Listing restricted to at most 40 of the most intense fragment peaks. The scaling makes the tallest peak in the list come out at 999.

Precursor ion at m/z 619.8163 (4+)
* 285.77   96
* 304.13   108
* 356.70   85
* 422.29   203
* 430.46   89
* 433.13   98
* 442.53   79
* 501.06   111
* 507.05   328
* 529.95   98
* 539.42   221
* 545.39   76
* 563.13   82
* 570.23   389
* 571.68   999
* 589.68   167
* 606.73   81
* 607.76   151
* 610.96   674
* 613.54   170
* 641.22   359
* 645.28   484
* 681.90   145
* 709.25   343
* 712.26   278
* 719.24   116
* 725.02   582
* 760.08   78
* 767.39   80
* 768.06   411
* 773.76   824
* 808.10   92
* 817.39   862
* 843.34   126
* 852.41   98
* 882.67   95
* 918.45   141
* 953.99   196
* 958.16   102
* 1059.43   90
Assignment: [+304.2071]-K[+304.2071]FEEFQTDMAAHEER
Chance of being right: 0.99
Could also be: none in contention
Modifications: a TMTpro tag on the N-terminus and a TMTpro tag on K1
Elemental formula: C96[13C]14H168N24[15N]4O34S
Monoisotopic mass: 2475.2350 Da
Precursor error: +0.5 ppm
Explained intensity: 61%
Bond coverage: 12 of 14
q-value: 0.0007
From protein: Spectrin alpha chain, non-erythrocytic 1 (SPTAN1, Q13813)
Annotated peaks:
- 285.77: y4++
- 304.13: y2+
- 356.70: y6++
- 422.29: y7++
- 433.13: y3+
- 442.53: b2++
- 570.23: y4+
- 571.68: b4++
- 641.22: y5+
- 645.28: b5++
- 709.25: b6++
- 712.26: y6+
- 725.02: b13+++
- 760.08: b7++
- 768.06: b14+++
- 817.39: b8++
- 843.34: y7+
- 918.45: b10++
- 953.99: b11++
- 1059.43: y9+

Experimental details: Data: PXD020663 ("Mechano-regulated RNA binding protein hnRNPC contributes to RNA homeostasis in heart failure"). Organism of origin: Homo sapiens. Digestion: trypsin. Instrument = Orbitrap Fusion Lumos; fragmentation = CID. Fragment m/z values are accurate only to about 0.5.